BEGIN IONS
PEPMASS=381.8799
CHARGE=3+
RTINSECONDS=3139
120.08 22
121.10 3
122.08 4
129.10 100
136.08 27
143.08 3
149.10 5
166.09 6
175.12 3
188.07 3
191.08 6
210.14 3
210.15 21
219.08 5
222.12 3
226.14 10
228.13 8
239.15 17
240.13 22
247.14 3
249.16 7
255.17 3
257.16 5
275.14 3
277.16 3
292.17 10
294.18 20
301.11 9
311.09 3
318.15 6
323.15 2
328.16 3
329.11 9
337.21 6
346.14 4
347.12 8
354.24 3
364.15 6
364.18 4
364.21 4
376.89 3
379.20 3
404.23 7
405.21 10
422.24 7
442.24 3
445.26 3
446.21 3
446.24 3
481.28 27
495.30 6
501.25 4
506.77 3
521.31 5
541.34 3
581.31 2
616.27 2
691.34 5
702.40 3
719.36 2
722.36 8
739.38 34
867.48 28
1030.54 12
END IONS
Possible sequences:
  IYKSMVQKF (almost certain)
Chemical formula: C54H86N12O13S
Matched intensity: 37%
Bonds covered: 7 of 8
Organism: Homo sapiens
Observed mass: 1142.618 Da
Residues whose order the peaks leave open: S4-M5
Fragment assignments: 739.38 -> y6; 867.48 -> y7; 136.08 -> imm(Y); 120.08 -> imm(F); 294.18 -> y2; 1030.54 -> y8; 405.21 -> y3-17; 722.36 -> y6-17; 422.24 -> y3; 249.16 -> a2; 404.23 -> y3-18; 318.15 -> internal SMV; 166.09 -> y1; 521.31 -> y4; 277.16 -> b2; 446.21 -> internal SMVQ; 446.24 -> internal KSMV; 379.20 -> internal YKS; 506.77 -> y8-18^2

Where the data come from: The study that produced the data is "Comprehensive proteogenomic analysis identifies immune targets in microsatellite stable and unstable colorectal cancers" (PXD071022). Sample species: Homo sapiens. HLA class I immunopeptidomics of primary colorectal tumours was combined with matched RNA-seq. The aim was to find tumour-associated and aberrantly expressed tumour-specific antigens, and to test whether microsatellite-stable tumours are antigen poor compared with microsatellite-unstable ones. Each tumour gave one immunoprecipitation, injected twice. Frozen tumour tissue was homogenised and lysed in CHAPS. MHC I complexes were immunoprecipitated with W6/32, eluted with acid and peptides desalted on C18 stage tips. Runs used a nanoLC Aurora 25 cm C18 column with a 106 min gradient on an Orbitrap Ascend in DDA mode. Which protease was used? None; the peptides were measured undigested. Instrument for these spectra: Orbitrap Ascend.